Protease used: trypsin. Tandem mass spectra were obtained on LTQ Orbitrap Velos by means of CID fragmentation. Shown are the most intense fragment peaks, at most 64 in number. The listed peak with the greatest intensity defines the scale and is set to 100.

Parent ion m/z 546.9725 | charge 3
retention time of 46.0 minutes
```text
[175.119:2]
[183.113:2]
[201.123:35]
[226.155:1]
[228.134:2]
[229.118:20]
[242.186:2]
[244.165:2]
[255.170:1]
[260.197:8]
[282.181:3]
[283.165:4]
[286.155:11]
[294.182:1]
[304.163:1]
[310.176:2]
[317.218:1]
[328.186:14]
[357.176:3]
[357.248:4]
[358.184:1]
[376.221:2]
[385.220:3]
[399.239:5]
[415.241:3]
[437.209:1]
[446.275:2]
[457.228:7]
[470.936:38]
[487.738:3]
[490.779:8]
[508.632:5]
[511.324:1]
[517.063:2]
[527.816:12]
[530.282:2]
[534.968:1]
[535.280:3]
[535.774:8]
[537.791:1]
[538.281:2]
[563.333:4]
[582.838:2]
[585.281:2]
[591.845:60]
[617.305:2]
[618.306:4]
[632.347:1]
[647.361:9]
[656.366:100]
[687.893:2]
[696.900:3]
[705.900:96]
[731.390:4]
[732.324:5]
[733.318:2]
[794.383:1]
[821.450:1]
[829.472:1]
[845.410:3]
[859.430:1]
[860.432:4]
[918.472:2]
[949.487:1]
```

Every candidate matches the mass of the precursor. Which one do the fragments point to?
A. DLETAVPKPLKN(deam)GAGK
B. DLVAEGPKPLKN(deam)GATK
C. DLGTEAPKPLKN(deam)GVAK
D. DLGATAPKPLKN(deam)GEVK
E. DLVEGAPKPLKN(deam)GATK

E, namely DLVEGAPKPLKN(deam)GATK. b and y ions with a match: 2 for A, 11 for B, 3 for C, 3 for D and 14 for E.

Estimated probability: 0.90
Peaks accounted for: 201.123 a2; 226.155 internal PK; 229.118 b2; 242.186 internal LK; 310.176 y6^2; 328.186 b3; 357.176 internal VEGA; 376.221 y4; 415.241 y8^2; 457.228 b4; 470.936 y14^3; 508.632 y15^3; 527.816 y10^2; 563.333 y11^2; 582.838 y12-18^2; 585.281 b6; 591.845 y12^2; 632.347 b12^2; 647.361 y13-18^2; 656.366 y13^2; 696.900 y14-18^2; 705.900 y14^2; 829.472 y8